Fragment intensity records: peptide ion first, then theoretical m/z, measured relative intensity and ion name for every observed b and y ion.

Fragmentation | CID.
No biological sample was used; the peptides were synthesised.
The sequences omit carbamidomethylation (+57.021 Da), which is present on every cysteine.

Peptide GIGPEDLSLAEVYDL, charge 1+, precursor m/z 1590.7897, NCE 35
```
- 569.26	40 "b6+"
- 638.30	30 "y5+"
- 682.34	90 "b7+"
- 709.34	30 "y6+"
- 769.37	60 "b8+"
- 822.42	70 "y7+"
- 882.46	140 "b9+"
- 909.46	50 "y8+"
- 953.49	160 "b10+"
- 1022.54	80 "y9+"
- 1082.54	360 "b11+"
- 1137.57	10 "y10+"
- 1181.60	999 "b12+"
- 1344.67	649 "b13+"
- 1363.66	100 "y12+"
- 1420.68	370 "y13+"
- 1459.70	769 "b14+"
```

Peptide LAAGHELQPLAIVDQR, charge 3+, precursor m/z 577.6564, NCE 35
```
- 175.12	10 "y1+"
- 185.13	10 "b2+"
- 259.14	10 "y4++"
- 303.18	200 "y2+"
- 315.68	50 "y5++"
- 346.69	20 "b7++"
- 351.20	30 "y6++"
- 410.72	160 "b8++"
- 418.20	240 "y3+"
- 450.25	30 "b5+"
- 456.27	430 "y8++"
- 459.25	270 "b9++"
- 515.79	639 "b10++"
- 517.27	619 "y4+"
- 520.30	40 "y9++"
- 551.31	999 "b11++"
- 607.85	559 "b12++"
- 630.36	490 "y5+"
- 641.36	40 "y11++"
- 657.38	200 "b13++"
- 692.37	70 "b7+"
- 701.39	549 "y6+"
- 709.89	20 "y12++"
- 714.90	40 "b14++"
- 738.40	30 "y13++"
- 773.92	70 "y14++"
- 778.93	20 "b15++"
- 809.44	60 "y15++"
- 814.48	30 "y7+"
- 820.43	350 "b8+"
- 911.53	120 "y8+"
- 1030.57	20 "b10+"
- 1101.61	40 "b11+"
```

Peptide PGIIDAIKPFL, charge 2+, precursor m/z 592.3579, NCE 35
```
- 268.17	470 "b3+"
- 279.17	70 "y2+"
- 376.22	589 "y3+"
- 381.25	290 "b4+"
- 453.28	30 "b9++"
- 458.78	30 "y8++"
- 496.28	669 "b5+"
- 504.32	589 "y4+"
- 515.32	40 "y9++"
- 526.81	180 "b10++"
- 567.31	200 "b6+"
- 617.40	290 "y5+"
- 680.40	719 "b7+"
- 688.44	719 "y6+"
- 803.47	999 "y7+"
- 808.49	500 "b8+"
- 905.55	30 "b9+"
- 916.55	709 "y8+"
- 1029.63	100 "y9+"
- 1052.61	50 "b10+"
- 1086.66	90 "y10+"
```

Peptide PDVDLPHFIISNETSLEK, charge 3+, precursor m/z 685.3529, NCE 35
```
- 213.09	130 "b2+"
- 276.16	30 "y2+"
- 312.16	90 "b3+"
- 387.69	519 "b7++"
- 389.24	40 "y3+"
- 427.18	230 "b4+"
- 454.22	10 "y8++"
- 461.23	789 "b8++"
- 476.27	70 "y4+"
- 510.76	30 "y9++"
- 517.77	579 "b9++"
- 540.27	130 "b5+"
- 574.31	250 "b10++"
- 577.32	120 "y5+"
- 617.83	50 "b11++"
- 637.32	90 "b6+"
- 640.84	30 "y11++"
- 674.85	20 "b12++"
- 706.36	80 "y6+"
- 709.37	220 "y12++"
- 739.37	70 "b13++"
- 757.90	250 "y13++"
- 774.38	180 "b7+"
- 789.89	20 "b14++"
- 814.44	500 "y14++"
- 820.40	230 "y7+"
- 833.41	30 "b15++"
- 871.95	280 "y15++"
- 889.95	40 "b16++"
- 907.44	659 "y8+"
- 921.45	999 "b8+"
- 954.47	80 "b17++"
- 979.00	619 "y17++"
- 1020.52	629 "y9+"
- 1034.53	100 "b9+"
- 1133.60	320 "y10+"
- 1147.61	40 "b10+"
- 1280.67	130 "y11+"
- 1514.78	10 "y13+"
```

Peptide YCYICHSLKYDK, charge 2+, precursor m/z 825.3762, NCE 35
```
- 262.14	80 "y2+"
- 324.10	320 "b2+"
- 425.20	330 "y3+"
- 487.16	270 "b3+"
- 492.69	10 "b7++"
- 553.30	140 "y4+"
- 582.30	20 "y9++"
- 600.25	110 "b4+"
- 613.28	110 "b9++"
- 663.83	450 "y10++"
- 666.38	100 "y5+"
- 694.81	190 "b10++"
- 743.84	250 "y11++"
- 752.32	999 "b11++"
- 753.41	480 "y6+"
- 760.28	50 "b5+"
- 890.47	340 "y7+"
- 897.34	200 "b6+"
- 984.37	190 "b7+"
- 1050.50	679 "y8+"
- 1097.45	380 "b8+"
- 1163.59	380 "y9+"
- 1225.55	300 "b9+"
- 1326.65	410 "y10+"
- 1388.61	90 "b10+"
- 1486.68	20 "y11+"
- 1503.64	180 "b11+"
```

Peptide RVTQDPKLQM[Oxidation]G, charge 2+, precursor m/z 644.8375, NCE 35
```
- 223.07	20 "y2+"
- 351.13	20 "y3+"
- 464.22	30 "y4+"
- 485.28	20 "b4+"
- 517.25	10 "y9++"
- 533.80	30 "b9++"
- 566.79	20 "y10++"
- 600.31	999 "b5+"
- 607.32	30 "b10++"
- 689.37	799 "y6+"
- 825.46	80 "b7+"
- 938.54	60 "b8+"
- 1066.60	20 "b9+"
```

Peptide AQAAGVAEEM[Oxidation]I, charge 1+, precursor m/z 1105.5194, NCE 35
```
- 408.18	120 "y3+"
- 498.27	140 "b6+"
- 537.22	50 "y4+"
- 569.30	200 "b7+"
- 608.26	599 "y5+"
- 698.35	380 "b8+"
- 707.33	140 "y6+"
- 764.35	639 "y7+"
- 827.39	919 "b9+"
- 835.39	500 "y8+"
- 906.42	839 "y9+"
- 974.42	999 "b10+"
```

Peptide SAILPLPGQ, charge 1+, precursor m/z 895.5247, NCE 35
```
- 272.16	20 "b3+"
- 301.15	340 "y3+"
- 385.24	50 "b4+"
- 482.30	140 "b5+"
- 511.29	999 "y5+"
- 595.38	669 "b6+"
- 624.37	280 "y6+"
- 692.43	60 "b7+"
- 737.46	60 "y7+"
- 749.46	160 "b8+"
- 808.49	130 "y8+"
```

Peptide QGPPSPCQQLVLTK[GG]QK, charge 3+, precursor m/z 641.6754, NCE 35
```
- 275.17	50 "y2+"
- 283.14	20 "b3+"
- 309.68	10 "y4++"
- 366.22	60 "y5++"
- 380.19	20 "b4+"
- 415.76	70 "y6++"
- 467.22	80 "b5+"
- 472.30	60 "y7++"
- 517.31	140 "y3+"
- 536.33	50 "y8++"
- 564.28	30 "b6+"
- 600.36	100 "y9++"
- 618.36	350 "y4+"
- 680.37	20 "y10++"
- 724.31	40 "b7+"
- 728.90	999 "y11++"
- 731.44	440 "y5+"
- 772.42	190 "y12++"
- 820.94	280 "y13++"
- 824.93	50 "b14++"
- 830.51	290 "y6+"
- 852.37	40 "b8+"
- 869.47	420 "y14++"
- 888.96	50 "b15++"
- 897.98	40 "y15++"
- 943.59	70 "y7+"
- 980.43	30 "b9+"
- 1071.65	10 "y8+"
- 1093.51	20 "b10+"
- 1192.58	10 "b11+"
```

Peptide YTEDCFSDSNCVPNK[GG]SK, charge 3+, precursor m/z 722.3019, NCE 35
```
- 234.14	10 "y2+"
- 265.12	50 "b2+"
- 344.19	150 "y5++"
- 394.16	40 "b3+"
- 473.74	20 "y7++"
- 476.28	20 "y3+"
- 509.19	40 "b4+"
- 530.76	20 "y8++"
- 574.28	70 "y9++"
- 590.33	40 "y4+"
- 631.79	20 "y10++"
- 669.22	70 "b5+"
- 675.31	80 "y11++"
- 687.38	999 "y5+"
- 748.84	80 "y12++"
- 786.45	100 "y6+"
- 816.29	70 "b6+"
- 828.86	70 "y13++"
- 886.37	200 "y14++"
- 903.32	20 "b7+"
- 946.48	30 "y7+"
- 950.89	210 "y15++"
- 966.38	10 "b15++"
- 1001.42	150 "y16++"
- 1018.35	30 "b8+"
- 1105.38	20 "b9+"
- 1219.42	20 "b10+"
- 1379.45	40 "b11+"
- 1478.52	20 "b12+"
```

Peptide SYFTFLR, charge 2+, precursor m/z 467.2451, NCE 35
```
- 175.12	20 "y1+"
- 251.10	310 "b2+"
- 288.20	30 "y2+"
- 342.20	60 "y5++"
- 398.17	110 "b3+"
- 435.27	80 "y3+"
- 499.22	40 "b4+"
- 536.32	210 "y4+"
- 683.39	999 "y5+"
- 759.37	20 "b6+"
```

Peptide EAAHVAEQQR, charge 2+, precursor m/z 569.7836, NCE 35
```
- 409.18	143 "b4+"
- 431.24	178 "y3+"
- 434.23	642 "y7++"
- 469.74	321 "y8++"
- 505.26	178 "y9++"
- 508.25	321 "b5+"
- 579.29	71 "b6+"
- 631.32	999 "y5+"
- 708.33	107 "b7+"
- 730.38	571 "y6+"
- 867.44	107 "y7+"
```

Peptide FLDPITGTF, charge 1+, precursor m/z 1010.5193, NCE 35
```
- 376.19	30 "b3+"
- 425.20	50 "y4+"
- 473.24	70 "b4+"
- 586.32	290 "b5+"
- 635.34	739 "y6+"
- 687.37	380 "b6+"
- 744.39	360 "b7+"
- 750.37	210 "y7+"
- 845.44	999 "b8+"
- 863.45	30 "y8+"
```